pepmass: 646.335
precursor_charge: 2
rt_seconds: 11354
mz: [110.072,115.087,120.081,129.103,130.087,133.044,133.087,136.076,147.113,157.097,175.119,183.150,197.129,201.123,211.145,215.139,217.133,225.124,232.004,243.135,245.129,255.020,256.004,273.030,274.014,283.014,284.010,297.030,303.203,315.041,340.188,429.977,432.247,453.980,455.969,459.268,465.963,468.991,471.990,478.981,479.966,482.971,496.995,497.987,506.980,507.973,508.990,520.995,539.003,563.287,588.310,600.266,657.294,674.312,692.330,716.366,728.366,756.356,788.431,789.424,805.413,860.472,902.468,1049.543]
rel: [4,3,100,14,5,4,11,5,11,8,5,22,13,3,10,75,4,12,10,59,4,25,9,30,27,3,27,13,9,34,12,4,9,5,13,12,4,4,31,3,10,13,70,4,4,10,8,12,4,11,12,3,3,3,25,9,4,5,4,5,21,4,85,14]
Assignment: ELFPIQ[Deamidated]MEGVK
How sure: 0.99
Lower-ranked matches: none found
PTMs: deamidation on Q6
Molecular formula: C59H94N12O18S
Theoretical neutral mass: 1290.6530 Da
Matched intensity: 51%
Annotation:
| m/z | ion |
|---|---|
| 120.081 | imm F |
| 129.103 | y1-H2O |
| 130.087 | y1-NH3 |
| 147.113 | y1 |
| 157.097 | internal-GV |
| 183.150 | internal-PI-CO |
| 211.145 | internal-PI |
| 215.139 | a2 |
| 217.133 | internal-FP-CO |
| 225.124 | b2-H2O |
| 243.135 | b2 |
| 245.129 | internal-FP |
| 303.203 | y3 |
| 340.188 | internal-PIQ[Deamidated] |
| 432.247 | y4 |
| 563.287 | y5 |
| 657.294 | internal-PIQ[Deamidated]MEG |
| 692.330 | y6 |
| 805.413 | y7 |
| 902.468 | y8 |
| 1049.543 | y9 |

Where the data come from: This sample is of Homo sapiens origin. Sample details: strain: HEK293T; material: cells; method: Q Exactive, data-dependent MS/MS. The proteins had been digested by trypsin. Note that fragmentation was by HCD.